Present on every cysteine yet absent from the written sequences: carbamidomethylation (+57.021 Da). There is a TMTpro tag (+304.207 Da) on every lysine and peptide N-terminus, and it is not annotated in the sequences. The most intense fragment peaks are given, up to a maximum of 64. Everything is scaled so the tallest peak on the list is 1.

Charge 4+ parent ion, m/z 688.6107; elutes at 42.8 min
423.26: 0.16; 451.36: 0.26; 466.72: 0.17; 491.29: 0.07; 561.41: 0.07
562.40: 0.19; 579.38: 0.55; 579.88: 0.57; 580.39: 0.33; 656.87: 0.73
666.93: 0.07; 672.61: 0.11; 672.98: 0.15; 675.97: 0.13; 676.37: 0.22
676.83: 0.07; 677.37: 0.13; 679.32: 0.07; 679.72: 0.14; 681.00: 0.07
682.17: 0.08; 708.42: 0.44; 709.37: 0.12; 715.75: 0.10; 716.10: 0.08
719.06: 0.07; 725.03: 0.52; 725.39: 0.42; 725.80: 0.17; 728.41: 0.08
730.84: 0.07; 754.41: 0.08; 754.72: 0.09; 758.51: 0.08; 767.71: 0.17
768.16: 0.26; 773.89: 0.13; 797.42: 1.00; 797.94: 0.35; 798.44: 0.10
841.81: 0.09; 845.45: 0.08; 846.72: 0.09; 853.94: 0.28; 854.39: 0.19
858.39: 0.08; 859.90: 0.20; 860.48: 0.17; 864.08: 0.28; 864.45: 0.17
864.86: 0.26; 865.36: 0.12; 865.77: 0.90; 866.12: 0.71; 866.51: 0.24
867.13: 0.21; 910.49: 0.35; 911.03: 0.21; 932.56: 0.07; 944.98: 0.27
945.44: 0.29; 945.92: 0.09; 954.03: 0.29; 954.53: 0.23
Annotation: 451.36 (y1 +K) | 579.38 (y2 +Q) | 708.42 (y3 +E) | 845.45 (y4 +H) | 932.56 (y5 +S) | 579.88 (y7++ +LL) | 491.29 (b2 +GE) | 675.97 (b10++) | 797.42 (b12++ +QD) | 853.94 (b13++ +L) | 910.49 (b14++ +L) | 954.03 (b15++ +S) | 561.41 (y2-H2O) | 562.40 (y2-NH3) | 666.93 (b10-H2O++) | 730.84 (b11-H2O++) | 725.39 (b17+++ or y16+++) | 709.37 (y3 13C)
Leading candidate: GESGQSTNREQDLLSHEQK (firm)
Modified residues: only the fixed ones
Formula: C101[13C]14H189N31[15N]4O42
Theoretical neutral mass: 2750.4080 Da
Error: +2.1 ppm
Matched intensity: 35%
Bond coverage: 9 of 18
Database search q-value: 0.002
Measured neutral mass: 2750.414 Da
Cleavage: one end was not made by the enzyme
Stretches of unproven order: G1-E2, S3-E10, Q11-D12

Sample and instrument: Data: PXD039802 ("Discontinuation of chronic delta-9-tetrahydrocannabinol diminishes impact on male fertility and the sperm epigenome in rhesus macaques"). Species sampled: Macaca mulatta. The proteins underwent trypsin digestion. Measured on Orbitrap Fusion. Expect fragment mass errors of up to 0.5 m/z.